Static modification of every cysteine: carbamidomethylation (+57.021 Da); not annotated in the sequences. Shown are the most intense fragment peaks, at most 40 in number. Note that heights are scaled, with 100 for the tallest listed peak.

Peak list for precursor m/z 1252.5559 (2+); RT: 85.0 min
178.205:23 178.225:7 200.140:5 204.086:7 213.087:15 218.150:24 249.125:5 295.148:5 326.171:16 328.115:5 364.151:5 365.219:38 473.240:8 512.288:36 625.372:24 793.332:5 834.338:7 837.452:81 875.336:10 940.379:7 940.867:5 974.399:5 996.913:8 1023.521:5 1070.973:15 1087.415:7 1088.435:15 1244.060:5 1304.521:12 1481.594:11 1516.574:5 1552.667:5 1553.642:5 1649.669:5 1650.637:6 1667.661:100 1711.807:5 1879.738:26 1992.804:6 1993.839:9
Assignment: FTDSENVCQERDADPDIFFAK (90%)
Monoisotopic mass: 2503.0962 Da
Mass error: +0.4 ppm
Explained intensity: 80%
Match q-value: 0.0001
Residues whose order the peaks leave open: F1-T2, S4-V7, C8-D12, A13-D14, P15-D16, A20-K21
Labelled peaks:
* 200.140 = y2-H2O
* 213.087 = DP internal
* 218.150 = y2
* 249.125 = b2
* 326.171 = PDI internal
* 328.115 = DPD internal
* 364.151 = b3
* 365.219 = y3
* 473.240 = PDIF internal
* 512.288 = y4
* 625.372 = y5
* 793.332 = b7
* 834.338 = b14++
* 837.452 = y7
* 940.379 = b16++
* 996.913 = b17++
* 1023.521 = y9
* 1070.973 = y18++
* 1244.060 = parent-NH3++
* 1481.594 = b12
* 1649.669 = b14-H2O
* 1650.637 = b14-NH3
* 1667.661 = b14
* 1711.807 = y14
* 1879.738 = b16
* 1992.804 = b17

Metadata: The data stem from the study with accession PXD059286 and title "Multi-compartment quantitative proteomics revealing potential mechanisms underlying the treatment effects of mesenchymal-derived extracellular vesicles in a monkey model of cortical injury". The sample originates from Macaca mulatta. Recorded for this sample: material: depleted plasma; health: cortical injury of primary motor cortex; time: 14 days after injury (before second infusion). Digestion enzyme: trypsin. Instrument = Orbitrap Fusion Lumos; fragmentation = HCD.